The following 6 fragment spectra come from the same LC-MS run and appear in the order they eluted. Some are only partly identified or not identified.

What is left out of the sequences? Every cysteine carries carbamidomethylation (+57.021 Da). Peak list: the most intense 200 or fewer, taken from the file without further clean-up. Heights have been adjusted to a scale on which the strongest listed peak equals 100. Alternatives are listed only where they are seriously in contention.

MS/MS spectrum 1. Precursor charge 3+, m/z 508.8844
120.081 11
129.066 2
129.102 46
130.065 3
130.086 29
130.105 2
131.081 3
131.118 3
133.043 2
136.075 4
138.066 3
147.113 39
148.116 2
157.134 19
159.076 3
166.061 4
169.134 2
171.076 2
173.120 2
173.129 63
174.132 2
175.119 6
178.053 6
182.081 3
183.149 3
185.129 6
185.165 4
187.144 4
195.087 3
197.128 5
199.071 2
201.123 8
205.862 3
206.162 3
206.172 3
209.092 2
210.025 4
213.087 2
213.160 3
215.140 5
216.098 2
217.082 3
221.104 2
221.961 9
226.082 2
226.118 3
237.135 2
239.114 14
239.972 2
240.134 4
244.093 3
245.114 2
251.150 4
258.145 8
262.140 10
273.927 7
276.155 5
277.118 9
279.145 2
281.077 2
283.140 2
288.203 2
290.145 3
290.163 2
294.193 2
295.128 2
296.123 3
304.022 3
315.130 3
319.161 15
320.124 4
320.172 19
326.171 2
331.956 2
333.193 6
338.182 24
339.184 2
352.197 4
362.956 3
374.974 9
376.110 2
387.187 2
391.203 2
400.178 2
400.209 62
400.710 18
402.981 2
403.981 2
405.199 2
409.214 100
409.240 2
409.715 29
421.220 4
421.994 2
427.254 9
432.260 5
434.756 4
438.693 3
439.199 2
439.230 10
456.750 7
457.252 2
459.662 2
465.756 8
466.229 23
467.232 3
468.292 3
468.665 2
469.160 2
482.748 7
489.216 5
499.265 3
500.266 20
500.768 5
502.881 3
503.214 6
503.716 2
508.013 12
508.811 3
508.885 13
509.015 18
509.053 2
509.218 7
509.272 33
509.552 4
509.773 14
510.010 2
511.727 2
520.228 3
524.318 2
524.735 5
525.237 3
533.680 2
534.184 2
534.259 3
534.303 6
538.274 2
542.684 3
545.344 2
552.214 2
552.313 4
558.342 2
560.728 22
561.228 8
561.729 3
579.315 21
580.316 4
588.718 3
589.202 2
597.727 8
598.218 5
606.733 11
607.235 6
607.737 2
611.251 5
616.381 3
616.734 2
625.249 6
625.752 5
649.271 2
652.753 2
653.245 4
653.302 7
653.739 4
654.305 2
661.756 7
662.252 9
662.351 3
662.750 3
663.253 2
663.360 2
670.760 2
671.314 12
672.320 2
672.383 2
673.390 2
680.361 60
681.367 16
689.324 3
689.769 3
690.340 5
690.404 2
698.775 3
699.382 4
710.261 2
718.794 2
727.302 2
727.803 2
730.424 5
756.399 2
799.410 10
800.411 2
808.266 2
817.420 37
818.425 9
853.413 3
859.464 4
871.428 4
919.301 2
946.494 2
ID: ALQPLEEGEDEEK with a calcium ion in place of two protons (+37.947 Da); the site is not settled
Confidence in the match: uncertain
Labelled peaks: y1-H2O at 129.102, y1-NH3 at 130.086, y1-H2O+i at 130.105, y1 at 147.113, y1+i at 148.116, a2 at 157.134, b2 at 185.129, y2-H2O at 258.145, y2 at 276.155, y3-H2O at 387.187, y3 at 405.199, parent-H2O^3 at 502.881, parent^3 at 508.885, parent^3+i at 509.218, parent^3+2i at 509.552, y4 at 520.228, y10-H2O^2 at 597.727, y10-NH3^2 at 598.218, y10^2 at 606.733, y10^2+i at 607.235, y10^2+2i at 607.737, y5 at 649.271, y11-H2O^2 at 661.756, y11-NH3^2 at 662.252, y11-NH3^2+i at 662.750, y11-NH3^2+2i at 663.253, y11^2 at 670.760, y12-NH3^2 at 718.794, y12^2 at 727.302, y12^2+i at 727.803

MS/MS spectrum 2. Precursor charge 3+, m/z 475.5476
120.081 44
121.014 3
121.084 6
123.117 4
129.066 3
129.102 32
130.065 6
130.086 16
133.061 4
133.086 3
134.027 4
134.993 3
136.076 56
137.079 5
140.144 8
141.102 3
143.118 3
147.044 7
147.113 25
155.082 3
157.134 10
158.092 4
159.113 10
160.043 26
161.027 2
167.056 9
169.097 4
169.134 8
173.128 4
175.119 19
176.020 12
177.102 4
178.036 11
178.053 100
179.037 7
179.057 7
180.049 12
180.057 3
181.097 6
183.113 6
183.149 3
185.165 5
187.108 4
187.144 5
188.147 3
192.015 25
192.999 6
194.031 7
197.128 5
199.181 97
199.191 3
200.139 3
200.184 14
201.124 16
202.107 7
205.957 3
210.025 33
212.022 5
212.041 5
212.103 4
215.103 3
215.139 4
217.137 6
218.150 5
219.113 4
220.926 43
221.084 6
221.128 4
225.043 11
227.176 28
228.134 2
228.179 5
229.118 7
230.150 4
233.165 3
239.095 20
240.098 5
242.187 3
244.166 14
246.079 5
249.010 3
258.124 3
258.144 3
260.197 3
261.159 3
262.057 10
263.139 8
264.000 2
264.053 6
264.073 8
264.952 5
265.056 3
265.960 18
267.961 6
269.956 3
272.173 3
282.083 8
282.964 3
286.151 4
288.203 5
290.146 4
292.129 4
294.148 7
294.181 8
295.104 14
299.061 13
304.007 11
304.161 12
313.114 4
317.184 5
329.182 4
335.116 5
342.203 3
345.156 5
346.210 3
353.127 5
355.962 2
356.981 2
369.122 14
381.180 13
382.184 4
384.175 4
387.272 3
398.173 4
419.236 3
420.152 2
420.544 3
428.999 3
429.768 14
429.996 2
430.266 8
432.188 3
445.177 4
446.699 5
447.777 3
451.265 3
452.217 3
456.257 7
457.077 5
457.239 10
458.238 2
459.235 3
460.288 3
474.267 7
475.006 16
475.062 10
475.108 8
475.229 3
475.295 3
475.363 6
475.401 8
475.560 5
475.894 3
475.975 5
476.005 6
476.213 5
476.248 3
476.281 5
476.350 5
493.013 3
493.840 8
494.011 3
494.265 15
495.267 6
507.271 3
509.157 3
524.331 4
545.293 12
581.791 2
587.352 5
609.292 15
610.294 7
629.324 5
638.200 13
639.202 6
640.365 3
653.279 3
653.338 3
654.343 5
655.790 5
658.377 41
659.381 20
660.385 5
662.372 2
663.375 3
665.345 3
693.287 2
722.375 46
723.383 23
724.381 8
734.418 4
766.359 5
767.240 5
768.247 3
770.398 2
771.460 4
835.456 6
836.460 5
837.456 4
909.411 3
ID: LNDLEEALQQAK with an iron(III) ion in place of three protons (+52.911 Da) (unlocalised)
Confidence in the match: uncertain
Labelled peaks: y1-H2O at 129.102, y1-NH3 at 130.086, y1 at 147.113, a2 at 200.139, y2-NH3 at 201.124, y2 at 218.150, b2 at 228.134, y5^2 at 294.181, y3-NH3 at 329.182, y3 at 346.210, y4-H2O at 456.257, y4-NH3 at 457.239, y4-NH3+i at 458.238, b4 at 509.157, y5 at 587.352, b5 at 638.200, b5+i at 639.202, b6 at 767.240, b6+i at 768.247, y7-NH3 at 770.398

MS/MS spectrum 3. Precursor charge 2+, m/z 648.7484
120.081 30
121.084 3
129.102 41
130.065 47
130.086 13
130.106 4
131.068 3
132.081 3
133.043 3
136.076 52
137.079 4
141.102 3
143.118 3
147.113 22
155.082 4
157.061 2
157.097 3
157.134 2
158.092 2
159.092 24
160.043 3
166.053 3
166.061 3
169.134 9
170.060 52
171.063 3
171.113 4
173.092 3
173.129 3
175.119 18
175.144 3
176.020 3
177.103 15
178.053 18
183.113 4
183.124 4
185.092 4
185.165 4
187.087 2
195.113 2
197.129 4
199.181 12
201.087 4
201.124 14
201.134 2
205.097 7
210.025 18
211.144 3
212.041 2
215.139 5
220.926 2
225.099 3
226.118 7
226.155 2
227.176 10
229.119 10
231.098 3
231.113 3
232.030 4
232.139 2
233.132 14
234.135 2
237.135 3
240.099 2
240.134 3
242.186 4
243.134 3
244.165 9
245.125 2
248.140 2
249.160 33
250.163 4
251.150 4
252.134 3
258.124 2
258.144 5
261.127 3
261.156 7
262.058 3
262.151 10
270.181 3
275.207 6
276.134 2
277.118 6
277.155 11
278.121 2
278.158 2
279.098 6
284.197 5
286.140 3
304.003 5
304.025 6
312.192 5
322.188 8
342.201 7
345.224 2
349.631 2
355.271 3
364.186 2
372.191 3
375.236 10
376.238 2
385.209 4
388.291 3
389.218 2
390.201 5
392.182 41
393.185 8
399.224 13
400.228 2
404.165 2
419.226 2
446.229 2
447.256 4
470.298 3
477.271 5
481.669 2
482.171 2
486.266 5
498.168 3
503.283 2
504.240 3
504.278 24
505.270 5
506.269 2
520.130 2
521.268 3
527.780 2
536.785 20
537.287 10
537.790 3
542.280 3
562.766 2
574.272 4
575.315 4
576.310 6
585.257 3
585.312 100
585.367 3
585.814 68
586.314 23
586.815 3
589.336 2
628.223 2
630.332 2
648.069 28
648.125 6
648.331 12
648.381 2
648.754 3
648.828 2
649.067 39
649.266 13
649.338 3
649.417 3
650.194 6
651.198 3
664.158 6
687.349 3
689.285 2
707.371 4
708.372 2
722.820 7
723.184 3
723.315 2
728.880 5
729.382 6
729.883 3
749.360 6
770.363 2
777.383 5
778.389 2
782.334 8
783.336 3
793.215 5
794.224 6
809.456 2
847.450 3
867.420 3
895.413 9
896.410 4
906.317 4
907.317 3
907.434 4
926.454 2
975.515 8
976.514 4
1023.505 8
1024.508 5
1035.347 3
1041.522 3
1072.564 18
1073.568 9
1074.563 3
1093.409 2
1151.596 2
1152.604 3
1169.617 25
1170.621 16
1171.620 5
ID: GFWYDAEISR plus an iron(III) ion in place of three protons (+52.911 Da), site not determined
Confidence in the match: favoured
Labelled peaks: imm. F at 120.081, imm. F+i at 121.084, imm. Y at 136.076, imm. Y+i at 137.079, y1-NH3 at 158.092, imm. W at 159.092, y1 at 175.119, a2 at 177.103, b2-H2O at 187.087, b2 at 205.097, y2-NH3 at 245.125, y2 at 262.151, y3 at 375.236, y3+i at 376.238, y4-H2O at 486.266, y4 at 504.278, y5 at 575.315, b6 at 793.215, y7 at 906.317, y7+i at 907.317, b8 at 1035.347

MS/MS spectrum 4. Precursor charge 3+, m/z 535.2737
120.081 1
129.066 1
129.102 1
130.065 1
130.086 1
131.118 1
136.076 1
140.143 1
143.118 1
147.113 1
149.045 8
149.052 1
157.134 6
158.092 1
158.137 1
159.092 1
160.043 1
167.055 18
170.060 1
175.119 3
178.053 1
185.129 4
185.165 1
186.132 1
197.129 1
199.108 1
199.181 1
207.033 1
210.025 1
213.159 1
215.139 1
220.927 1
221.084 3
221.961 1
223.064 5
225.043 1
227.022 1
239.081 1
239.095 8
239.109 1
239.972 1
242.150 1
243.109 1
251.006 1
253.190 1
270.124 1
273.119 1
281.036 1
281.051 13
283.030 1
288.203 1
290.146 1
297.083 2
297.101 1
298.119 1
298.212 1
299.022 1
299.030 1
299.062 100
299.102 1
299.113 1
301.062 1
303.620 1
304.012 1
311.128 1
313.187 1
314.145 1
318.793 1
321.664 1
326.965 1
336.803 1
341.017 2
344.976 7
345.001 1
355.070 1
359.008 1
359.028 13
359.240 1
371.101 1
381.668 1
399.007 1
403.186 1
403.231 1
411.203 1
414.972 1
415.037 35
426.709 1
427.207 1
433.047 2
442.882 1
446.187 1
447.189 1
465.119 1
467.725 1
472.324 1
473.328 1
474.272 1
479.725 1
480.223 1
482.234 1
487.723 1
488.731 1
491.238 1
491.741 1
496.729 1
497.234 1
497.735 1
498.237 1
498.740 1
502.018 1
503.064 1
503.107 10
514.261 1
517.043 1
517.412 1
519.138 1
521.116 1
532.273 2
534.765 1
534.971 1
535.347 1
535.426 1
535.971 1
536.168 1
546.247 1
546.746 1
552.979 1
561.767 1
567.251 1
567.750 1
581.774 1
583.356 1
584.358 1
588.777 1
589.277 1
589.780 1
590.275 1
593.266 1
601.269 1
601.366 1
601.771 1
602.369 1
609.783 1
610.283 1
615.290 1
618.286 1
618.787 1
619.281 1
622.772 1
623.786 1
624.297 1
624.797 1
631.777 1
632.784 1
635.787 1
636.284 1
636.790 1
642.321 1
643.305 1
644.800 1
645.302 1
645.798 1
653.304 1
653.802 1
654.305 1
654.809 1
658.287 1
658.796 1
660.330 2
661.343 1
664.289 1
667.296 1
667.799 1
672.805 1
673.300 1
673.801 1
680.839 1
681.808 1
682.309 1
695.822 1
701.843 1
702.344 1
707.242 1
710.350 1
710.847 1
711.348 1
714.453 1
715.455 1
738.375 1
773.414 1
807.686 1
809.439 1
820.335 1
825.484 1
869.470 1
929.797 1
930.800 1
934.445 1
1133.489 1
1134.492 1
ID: ALIAGGGAPEIELALR and an iron(III) ion in place of three protons (+52.911 Da), position not fixed by the fragments
Confidence in the match: uncertain
Labelled peaks: a2 at 157.134, y1-NH3 at 158.092, a2+i at 158.137, y1 at 175.119, b2 at 185.129, b2+i at 186.132, y2 at 288.203, b3 at 298.212, y3 at 359.240, y4 at 472.324, y4+i at 473.328, y5-H2O at 583.356, y5-H2O+i at 584.358, y5 at 601.366, y5+i at 602.369, y12^2 at 618.286, y13-H2O^2 at 644.800, y13^2 at 653.802, y14^2 at 710.350, y6 at 714.453, y6+i at 715.455

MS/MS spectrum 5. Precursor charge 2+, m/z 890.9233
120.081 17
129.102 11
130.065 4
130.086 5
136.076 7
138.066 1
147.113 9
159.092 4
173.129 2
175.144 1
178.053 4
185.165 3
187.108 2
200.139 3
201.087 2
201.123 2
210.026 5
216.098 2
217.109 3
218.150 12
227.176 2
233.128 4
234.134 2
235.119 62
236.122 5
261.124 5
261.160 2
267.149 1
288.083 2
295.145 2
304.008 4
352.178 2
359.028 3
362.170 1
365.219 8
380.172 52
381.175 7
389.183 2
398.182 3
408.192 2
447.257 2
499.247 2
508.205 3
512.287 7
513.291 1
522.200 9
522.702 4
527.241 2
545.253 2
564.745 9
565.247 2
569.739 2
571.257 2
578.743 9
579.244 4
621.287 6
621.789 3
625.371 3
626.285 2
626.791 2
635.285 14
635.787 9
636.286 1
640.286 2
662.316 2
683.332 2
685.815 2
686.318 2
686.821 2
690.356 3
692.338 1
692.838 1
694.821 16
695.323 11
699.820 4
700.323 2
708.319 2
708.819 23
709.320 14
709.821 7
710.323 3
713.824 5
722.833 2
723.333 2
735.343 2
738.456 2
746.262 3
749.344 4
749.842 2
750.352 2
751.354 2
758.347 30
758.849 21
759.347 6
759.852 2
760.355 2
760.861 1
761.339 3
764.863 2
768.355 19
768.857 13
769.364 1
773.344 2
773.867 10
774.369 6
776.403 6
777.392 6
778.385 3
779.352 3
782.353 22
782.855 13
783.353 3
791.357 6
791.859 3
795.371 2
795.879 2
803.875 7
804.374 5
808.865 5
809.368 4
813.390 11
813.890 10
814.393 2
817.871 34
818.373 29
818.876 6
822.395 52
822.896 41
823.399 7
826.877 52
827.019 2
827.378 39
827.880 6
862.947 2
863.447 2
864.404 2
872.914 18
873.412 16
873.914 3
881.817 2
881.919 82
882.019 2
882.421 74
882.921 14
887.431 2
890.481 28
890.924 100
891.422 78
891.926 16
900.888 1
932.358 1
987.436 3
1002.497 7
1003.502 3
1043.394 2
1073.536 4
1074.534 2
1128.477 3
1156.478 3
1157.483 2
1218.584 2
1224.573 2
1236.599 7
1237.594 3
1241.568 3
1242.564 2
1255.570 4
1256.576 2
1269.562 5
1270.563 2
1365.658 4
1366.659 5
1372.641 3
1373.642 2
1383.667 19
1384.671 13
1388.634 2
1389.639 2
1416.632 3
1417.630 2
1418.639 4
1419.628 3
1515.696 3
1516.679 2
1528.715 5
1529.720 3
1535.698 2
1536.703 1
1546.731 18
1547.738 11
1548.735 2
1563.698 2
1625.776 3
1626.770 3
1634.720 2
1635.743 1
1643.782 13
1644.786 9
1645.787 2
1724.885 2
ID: HPYFYAPELLFFAK + a calcium ion in place of two protons (+37.947 Da) (site open)
Confidence in the match: probable
Labelled peaks: imm. F at 120.081, y1-H2O at 129.102, y1-NH3 at 130.086, imm. Y at 136.076, y1 at 147.113, y2-H2O at 200.139, y2-NH3 at 201.123, b2-H2O at 217.109, y2 at 218.150, internal-LL at 227.176, internal-PY-CO at 233.128, b2 at 235.119, b2+i at 236.122, internal-PY at 261.124, internal-LF at 261.160, internal-FF-CO at 267.149, internal-FF at 295.145, y3 at 365.219, b3-H2O at 380.172, b3-H2O+i at 381.175, b3 at 398.182, internal-PYF at 408.192, y4 at 512.287, y4+i at 513.291, b8^2 at 522.200, b8^2+i at 522.702, b4-H2O at 527.241, b4 at 545.253, b9-H2O^2 at 569.739, internal-PYFY at 571.257, b9^2 at 578.743, b9^2+i at 579.244, y5 at 625.371, b10-H2O^2 at 626.285, b10-H2O^2+i at 626.791, b10^2 at 635.285, b10^2+i at 635.787, b10^2+2i at 636.286, y11-H2O^2 at 683.332, y11^2 at 692.338, y11^2+i at 692.838, b11-H2O^2 at 699.820, b11-H2O^2+i at 700.323, b5 at 708.319, b11^2 at 708.819, b11^2+i at 709.320, b11^2+2i at 709.821, b11^2+3i at 710.323, y6 at 738.456, a6 at 751.354, b6-H2O at 761.339, y12-H2O^2 at 764.863, b12-H2O^2 at 773.344, y12^2 at 773.867, y12^2+i at 774.369, b6 at 779.352, b12^2 at 782.353, b12^2+i at 782.855, b12^2+2i at 783.353, b13-H2O^2 at 808.865, b13-H2O^2+i at 809.368, y13-H2O^2 at 813.390, y13-H2O^2+i at 813.890, y13-H2O^2+2i at 814.393, b13^2 at 817.871, b13^2+i at 818.373, b13^2+2i at 818.876, y13^2 at 822.395, y13^2+i at 822.896, y13^2+2i at 823.399, parent-H2O^2 at 881.919, parent-H2O^2+i at 882.421, parent-H2O^2+2i at 882.921, y7-H2O at 887.431, parent^2 at 890.924, parent^2+i at 891.422, parent^2+2i at 891.926, y8 at 1002.497, y8+i at 1003.502, b8 at 1043.394, y9 at 1073.536, y9+i at 1074.534, a9 at 1128.477, b9 at 1156.478, b9+i at 1157.483, y10-H2O at 1218.584, y10 at 1236.599, y10+i at 1237.594, a10 at 1241.568, a10+i at 1242.564, b10 at 1269.562, b10+i at 1270.563, y11-H2O at 1365.658, y11-H2O+i at 1366.659, y11 at 1383.667, y11+i at 1384.671, a11 at 1388.634, a11+i at 1389.639, b11 at 1416.632, b11+i at 1417.630, y12-H2O at 1528.715, y12-H2O+i at 1529.720, a12 at 1535.698, a12+i at 1536.703, y12 at 1546.731, y12+i at 1547.738, y12+2i at 1548.735, b12 at 1563.698, y13-H2O at 1625.776, y13-H2O+i at 1626.770, y13 at 1643.782, y13+i at 1644.786, y13+2i at 1645.787

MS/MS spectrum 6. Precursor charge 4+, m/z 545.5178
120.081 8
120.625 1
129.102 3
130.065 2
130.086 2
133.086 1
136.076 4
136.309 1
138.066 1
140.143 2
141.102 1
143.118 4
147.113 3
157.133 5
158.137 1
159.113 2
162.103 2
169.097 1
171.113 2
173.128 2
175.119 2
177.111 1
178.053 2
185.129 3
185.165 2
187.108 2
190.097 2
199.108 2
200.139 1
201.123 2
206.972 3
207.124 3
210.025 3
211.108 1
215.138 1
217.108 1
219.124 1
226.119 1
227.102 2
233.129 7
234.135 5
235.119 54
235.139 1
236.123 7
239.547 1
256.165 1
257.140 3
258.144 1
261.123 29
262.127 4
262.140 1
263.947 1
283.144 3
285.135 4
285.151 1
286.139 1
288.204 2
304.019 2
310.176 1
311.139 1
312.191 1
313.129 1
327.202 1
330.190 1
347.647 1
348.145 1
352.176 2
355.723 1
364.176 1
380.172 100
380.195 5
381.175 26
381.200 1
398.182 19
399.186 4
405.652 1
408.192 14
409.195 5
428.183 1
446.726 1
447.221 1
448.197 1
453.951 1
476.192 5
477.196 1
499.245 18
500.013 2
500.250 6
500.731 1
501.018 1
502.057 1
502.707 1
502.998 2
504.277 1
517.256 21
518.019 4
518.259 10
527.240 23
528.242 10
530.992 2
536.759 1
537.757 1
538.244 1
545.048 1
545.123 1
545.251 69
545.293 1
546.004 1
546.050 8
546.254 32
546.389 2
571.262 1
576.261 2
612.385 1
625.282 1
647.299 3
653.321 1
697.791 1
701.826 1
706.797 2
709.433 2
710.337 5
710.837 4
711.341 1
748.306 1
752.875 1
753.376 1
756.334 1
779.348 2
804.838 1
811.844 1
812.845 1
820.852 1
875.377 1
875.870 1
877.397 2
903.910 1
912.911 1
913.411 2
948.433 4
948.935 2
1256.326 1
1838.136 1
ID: VAIAALEVLEEENLAENADK, carrying a calcium ion in place of two protons (+37.947 Da) at an undetermined site
Confidence in the match: uncertain
Labelled peaks: y1-H2O at 129.102, y1-NH3 at 130.086, a2 at 143.118, y1 at 147.113, b2 at 171.113, y2 at 262.140, y4 at 447.221, y5 at 576.261, y6 at 647.299, y12-H2O^2 at 697.791, y12^2 at 706.797, y13^2 at 756.334, y14-H2O^2 at 811.844, y14^2 at 820.852, y15^2 at 877.397, y16-H2O^2 at 903.910, y16^2 at 912.911, y16^2+i at 913.411, y17^2 at 948.433, y17^2+i at 948.935

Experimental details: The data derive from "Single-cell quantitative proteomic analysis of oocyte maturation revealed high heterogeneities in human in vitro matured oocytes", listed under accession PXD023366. The biological source of the sample is Homo sapiens. Conditions of this sample: material: oocyte (single cell); time: germinal vesicle stage; treatment: none (immature). The proteins underwent trypsin digestion. The mass spectrometer used was Q Exactive HF, with HCD as the fragmentation method.